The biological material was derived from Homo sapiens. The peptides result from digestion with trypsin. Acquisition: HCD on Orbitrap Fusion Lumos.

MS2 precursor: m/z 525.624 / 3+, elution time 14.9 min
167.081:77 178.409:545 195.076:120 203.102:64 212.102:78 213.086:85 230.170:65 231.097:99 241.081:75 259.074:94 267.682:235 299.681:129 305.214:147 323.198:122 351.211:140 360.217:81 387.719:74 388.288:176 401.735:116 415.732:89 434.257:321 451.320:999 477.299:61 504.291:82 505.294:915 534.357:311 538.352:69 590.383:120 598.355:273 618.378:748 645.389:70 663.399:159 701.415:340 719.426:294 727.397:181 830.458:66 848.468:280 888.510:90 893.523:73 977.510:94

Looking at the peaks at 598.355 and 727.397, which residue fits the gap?
Here the gap is 129.042, a match for glutamate (E) with its residue mass of 129.043.

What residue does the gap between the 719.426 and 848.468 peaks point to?
The step is 129.042; glutamate (E) has residue mass 129.043 and matches it.

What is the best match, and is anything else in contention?
(+304.21)-EALTEEM(+15.99)K(+304.21)
Probability correct: 99%
Other candidates: none in contention

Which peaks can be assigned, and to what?
* 203.102 = internal-TE-CO
* 213.086 = internal-TE-H2O
* 231.097 = internal-TE
* 267.682 = y2-CH4SO 2+
* 299.681 = y2 2+
* 305.214 = cleaved tag
* 434.257 = b1
* 451.320 = y1
* 477.299 = a2
* 504.291 = p-CH4SO 3+
* 505.294 = b2
* 534.357 = y2-CH4SO
* 590.383 = a3
* 598.355 = y2
* 618.378 = b3
* 663.399 = y3-CH4SO
* 701.415 = b4-H2O
* 719.426 = b4
* 727.397 = y3
* 830.458 = b5-H2O
* 848.468 = b5
* 977.510 = b6